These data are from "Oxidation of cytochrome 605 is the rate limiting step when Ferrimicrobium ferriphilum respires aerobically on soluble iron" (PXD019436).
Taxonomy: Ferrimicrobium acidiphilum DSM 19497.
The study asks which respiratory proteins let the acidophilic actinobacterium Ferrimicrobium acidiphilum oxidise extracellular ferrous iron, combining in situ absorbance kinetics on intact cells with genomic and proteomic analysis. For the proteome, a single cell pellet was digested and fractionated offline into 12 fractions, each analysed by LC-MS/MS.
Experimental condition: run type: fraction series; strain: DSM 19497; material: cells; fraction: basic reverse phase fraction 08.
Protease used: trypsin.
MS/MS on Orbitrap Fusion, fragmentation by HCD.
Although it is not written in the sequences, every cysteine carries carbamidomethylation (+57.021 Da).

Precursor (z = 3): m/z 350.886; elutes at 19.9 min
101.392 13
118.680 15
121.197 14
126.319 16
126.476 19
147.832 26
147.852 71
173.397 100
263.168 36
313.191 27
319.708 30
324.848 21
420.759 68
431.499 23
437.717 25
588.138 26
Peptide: LPTTIPPRR
Estimated confidence: 0.90
Chemical formula: C47H83N15O12
Explained intensity: 30%
Backbone bonds with an ion: 4 of 8
Protein's organism: Ferrimicrobium acidiphilum
Neutral mass: 1049.636 Da
Peaks accounted for: y4^2 (263.168); y8^3 (313.191); y5^2 (319.708); y7^2 (420.759)